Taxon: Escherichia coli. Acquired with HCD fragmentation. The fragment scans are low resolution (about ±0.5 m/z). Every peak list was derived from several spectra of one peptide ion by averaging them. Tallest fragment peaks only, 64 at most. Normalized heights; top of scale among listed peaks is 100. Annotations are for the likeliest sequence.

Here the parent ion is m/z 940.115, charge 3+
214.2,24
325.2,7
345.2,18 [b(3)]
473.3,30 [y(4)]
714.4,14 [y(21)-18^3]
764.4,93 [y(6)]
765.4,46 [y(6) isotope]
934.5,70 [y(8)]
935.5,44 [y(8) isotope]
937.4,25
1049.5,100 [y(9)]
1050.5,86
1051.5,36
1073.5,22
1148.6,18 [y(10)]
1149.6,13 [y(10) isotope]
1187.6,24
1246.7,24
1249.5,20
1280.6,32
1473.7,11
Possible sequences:
  LAC(+57.02)GEEVKAEAAN(+0.98)GN(+0.98)GPVDAVYQAINR (prob. 50%)
  LAC(+57.02)GEEVKAEAAN(+0.98)GNGPVDAVYQAIN(+0.98)R (prob. 5%)
The doubt is over which residue is modified.